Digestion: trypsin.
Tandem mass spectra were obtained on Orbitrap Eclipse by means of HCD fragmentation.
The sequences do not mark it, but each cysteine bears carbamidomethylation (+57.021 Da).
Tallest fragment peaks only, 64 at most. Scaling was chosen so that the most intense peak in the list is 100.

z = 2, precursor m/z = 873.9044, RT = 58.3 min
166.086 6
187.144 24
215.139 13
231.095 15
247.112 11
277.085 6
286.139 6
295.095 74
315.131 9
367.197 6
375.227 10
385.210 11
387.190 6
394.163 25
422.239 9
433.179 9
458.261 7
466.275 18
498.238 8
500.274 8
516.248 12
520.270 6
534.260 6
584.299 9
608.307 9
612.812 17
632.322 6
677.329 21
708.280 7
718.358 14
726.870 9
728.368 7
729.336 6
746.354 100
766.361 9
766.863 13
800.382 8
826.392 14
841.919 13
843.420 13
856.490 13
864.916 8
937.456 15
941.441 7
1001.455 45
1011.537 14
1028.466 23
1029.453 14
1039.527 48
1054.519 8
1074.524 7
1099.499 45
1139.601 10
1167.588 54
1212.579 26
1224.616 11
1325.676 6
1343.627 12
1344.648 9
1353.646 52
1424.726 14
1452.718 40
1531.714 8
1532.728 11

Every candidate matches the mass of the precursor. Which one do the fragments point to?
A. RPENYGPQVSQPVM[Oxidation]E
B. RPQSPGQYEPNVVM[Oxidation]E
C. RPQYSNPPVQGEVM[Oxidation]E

C, namely RPQYSNPPVQGEVM[Oxidation]E. Match counts for b and y ions: 7 for A, 7 for B and 18 for C.

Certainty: 99%
Fragment assignments:
y2-CH4SO	231.095
int(VM[Oxidation])	247.112
y2-H2O	277.085
int(GEV)	286.139
y2	295.095
int(QGE)	315.131
y3	394.163
int(PPVQ)	422.239
b9^2	520.270
b10^2	584.299
b11^2	612.812
b5	632.322
b12^2	677.329
y6	708.280
b13-NH3^2	718.358
b13^2	726.870
b6-NH3	729.336
b6	746.354
b14^2	800.382
b7-NH3	826.392
b7	843.420
prec-H2O^2	864.916
y9-CH4SO	937.456
y9	1001.455
a9	1011.537
b9	1039.527
b10	1167.588
b11	1224.616
b12	1353.646
a13	1424.726
b13	1452.718